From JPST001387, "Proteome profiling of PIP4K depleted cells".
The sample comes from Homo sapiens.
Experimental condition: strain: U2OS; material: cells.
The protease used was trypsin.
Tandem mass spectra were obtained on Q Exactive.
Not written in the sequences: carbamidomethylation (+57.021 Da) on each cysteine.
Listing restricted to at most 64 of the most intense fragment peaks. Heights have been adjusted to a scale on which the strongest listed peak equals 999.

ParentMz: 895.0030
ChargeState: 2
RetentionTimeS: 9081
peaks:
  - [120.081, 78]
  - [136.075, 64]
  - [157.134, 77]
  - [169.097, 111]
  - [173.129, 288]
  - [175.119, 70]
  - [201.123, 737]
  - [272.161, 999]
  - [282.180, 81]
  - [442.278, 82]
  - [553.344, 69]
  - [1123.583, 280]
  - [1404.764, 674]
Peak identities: 175.119 y1 +R, 442.278 y4 +PLG, 1123.583 y11, 1404.764 y14 +PAI, 201.123 b2 +SI, 272.161 b3 +A, 173.129 a2, 169.097 internal PA, 282.180 internal AIP, 120.081 Imm-F
Candidate: SIAIPAISSGVFGFPLGR, 90%
Modified residues: none
Elemental formula: C84H133N21O22
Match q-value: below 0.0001
From protein: Protein mono-ADP-ribosyltransferase PARP14 (PARP14, Q460N5)
Position in protein: 915-932
Protein's organism: Homo sapiens
Observed mass: 1787.991 Da
Residues whose order the peaks leave open: S1-I2, P5-I7, S8-F14, P15-G17